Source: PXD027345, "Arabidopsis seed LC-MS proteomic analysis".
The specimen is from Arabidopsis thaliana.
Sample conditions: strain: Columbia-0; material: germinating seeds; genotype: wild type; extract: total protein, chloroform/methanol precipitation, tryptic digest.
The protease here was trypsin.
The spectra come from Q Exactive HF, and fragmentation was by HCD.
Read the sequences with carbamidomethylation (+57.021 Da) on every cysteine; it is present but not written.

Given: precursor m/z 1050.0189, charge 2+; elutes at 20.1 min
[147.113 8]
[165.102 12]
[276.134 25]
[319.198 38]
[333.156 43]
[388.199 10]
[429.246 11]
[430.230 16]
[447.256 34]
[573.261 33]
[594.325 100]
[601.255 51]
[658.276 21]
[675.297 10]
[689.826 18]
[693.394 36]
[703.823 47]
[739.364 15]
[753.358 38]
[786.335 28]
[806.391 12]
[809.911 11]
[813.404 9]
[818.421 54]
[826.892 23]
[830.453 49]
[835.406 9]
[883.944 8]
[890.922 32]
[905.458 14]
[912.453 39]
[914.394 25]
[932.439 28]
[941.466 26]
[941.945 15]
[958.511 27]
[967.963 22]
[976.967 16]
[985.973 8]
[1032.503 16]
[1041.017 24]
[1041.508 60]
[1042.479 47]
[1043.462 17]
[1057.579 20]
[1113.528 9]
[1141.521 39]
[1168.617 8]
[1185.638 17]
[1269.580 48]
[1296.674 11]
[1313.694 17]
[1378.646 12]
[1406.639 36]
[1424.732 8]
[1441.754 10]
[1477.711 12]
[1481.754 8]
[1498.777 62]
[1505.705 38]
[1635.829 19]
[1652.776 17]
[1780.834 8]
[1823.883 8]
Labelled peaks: y1 +K (147.113), y3 +TA (319.198), y4 +Q (447.256), y5 +F (594.325), y6 +V (693.394), y7 +H (830.453), y8 +Q (958.511), y9 +V (1057.579), y10 +Q (1185.638), y11 +Q (1313.694), y12 +Q (1441.754), y13 +G (1498.777), y14 +H (1635.829), y14++ (818.421), y15++ +M (883.944), y16 +G (1823.883), y16++ (912.453), b2 +FQ (276.134), b3 +G (333.156), b5 +MH (601.255), b6 +G (658.276), b7 +Q (786.335), b8 +Q (914.394), b10 +QV (1141.521), b11 +Q (1269.580), b12 +H (1406.639), b12++ (703.823), b13 +V (1505.705), b13++ (753.358), b14 +F (1652.776), b14++ (826.892), b15 +Q (1780.834), b15++ (890.922), b17++ +TA (976.967), y4-H2O (429.246), y4-NH3 (430.230), y10-NH3 (1168.617), y11-NH3 (1296.674), y12-NH3 (1424.732), y13-NH3 (1481.754), y14-NH3++ (809.911), b16-H2O++ (932.439), b17-H2O++ (967.963), a5 (573.261), a10 (1113.528), a12 (1378.646), a13 (1477.711), parent-H2O++ (1041.017), parent-NH3++ (1041.508)
Peptide: FQGMHGQQQVQHVFQTAK
Reliability: very strong, 99%
Alternative assignments: nothing close
Mods: none
Elemental formula: C92H139N29O26S
Monoisotopic mass: 2098.0167 Da
Precursor mass error: +3.1 ppm
Matched intensity: 85%
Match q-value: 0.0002
Protein: 2S seed storage protein 5 (SESA5, Q9FH31)
Location: 127-144
Measured neutral mass: 2098.023 Da
Order not shown by the fragments: F1-Q2, T16-A17